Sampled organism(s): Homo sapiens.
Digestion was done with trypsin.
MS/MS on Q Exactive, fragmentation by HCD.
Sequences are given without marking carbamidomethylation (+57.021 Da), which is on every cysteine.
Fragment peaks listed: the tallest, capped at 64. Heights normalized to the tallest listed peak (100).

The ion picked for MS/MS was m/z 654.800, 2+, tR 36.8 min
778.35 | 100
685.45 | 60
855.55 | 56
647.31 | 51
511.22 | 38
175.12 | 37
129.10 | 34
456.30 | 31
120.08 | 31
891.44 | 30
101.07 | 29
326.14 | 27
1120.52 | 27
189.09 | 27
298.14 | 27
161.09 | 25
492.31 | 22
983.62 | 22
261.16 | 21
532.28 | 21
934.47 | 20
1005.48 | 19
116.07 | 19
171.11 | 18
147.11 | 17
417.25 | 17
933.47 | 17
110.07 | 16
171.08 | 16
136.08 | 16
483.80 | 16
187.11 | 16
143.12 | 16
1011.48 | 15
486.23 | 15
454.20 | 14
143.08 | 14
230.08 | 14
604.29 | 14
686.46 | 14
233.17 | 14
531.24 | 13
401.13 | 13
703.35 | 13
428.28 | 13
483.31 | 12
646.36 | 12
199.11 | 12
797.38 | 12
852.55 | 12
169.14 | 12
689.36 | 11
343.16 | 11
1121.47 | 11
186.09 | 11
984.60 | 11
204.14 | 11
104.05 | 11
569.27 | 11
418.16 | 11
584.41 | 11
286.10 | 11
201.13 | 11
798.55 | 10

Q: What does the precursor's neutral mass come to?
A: 1307.585 Da, i.e. (m/z − 1.00728) × 2.

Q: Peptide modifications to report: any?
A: Modifications to report: none.

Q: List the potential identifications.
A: STDNLMDDIER - secure, 99%

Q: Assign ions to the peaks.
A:
y1	175.12
y3	417.25
y4	532.28
y5	647.31
y6	778.35
y7	891.44
y8	1005.48
y9	1120.52
b2	189.09
b4	418.16
b2-H2O	171.08
b3-H2O	286.10
b4-NH3	401.13
a2	161.09
imm. M	104.05

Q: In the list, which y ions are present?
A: y1, y3, y4, y5, y6, y7, y8 and y9.